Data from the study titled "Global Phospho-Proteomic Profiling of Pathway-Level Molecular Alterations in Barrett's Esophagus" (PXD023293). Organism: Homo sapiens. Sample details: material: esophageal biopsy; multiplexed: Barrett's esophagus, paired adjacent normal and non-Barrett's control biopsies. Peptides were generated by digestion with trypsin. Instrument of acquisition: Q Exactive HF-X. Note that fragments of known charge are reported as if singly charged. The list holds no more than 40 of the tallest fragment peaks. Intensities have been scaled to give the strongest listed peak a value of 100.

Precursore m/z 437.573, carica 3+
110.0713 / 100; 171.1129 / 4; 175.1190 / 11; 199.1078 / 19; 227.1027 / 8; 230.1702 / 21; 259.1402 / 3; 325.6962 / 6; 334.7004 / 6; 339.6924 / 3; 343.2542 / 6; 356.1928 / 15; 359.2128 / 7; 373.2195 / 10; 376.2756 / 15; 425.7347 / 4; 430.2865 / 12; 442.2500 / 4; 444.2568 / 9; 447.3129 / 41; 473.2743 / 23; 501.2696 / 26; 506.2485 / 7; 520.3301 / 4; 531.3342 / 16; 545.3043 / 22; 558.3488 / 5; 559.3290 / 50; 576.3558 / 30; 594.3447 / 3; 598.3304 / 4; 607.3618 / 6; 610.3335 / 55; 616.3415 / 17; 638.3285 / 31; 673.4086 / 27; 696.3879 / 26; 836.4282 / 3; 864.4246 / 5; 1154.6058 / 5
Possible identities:
1. [TMT6plex]-EM[Oxidation]PTSGSK[TMT6plex]: fairly high, 90%
Mods: a TMT 6/10/11-plex tag on the N-terminus, oxidation on M2 and a TMT 6/10/11-plex tag on K8 | Formula: C49[13C]8H97N11[15N]2O19S | Calculated monoisotopic mass: 1309.6953 Da | Matched intensity: 10% | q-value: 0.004 | Protein match: Bifunctional glutamate/proline--tRNA ligase (EPRS1, P07814) | Location: 709-716 | Protein's organism: Homo sapiens | Precursor neutral mass: 1309.697 Da
Ion assignments: {"230.1702": "cleaved tag", "359.2128": "b1", "376.2756": "y1", "442.2500": "b2-CH4SO", "506.2485": "b2", "520.3301": "y3", "607.3618": "y4"}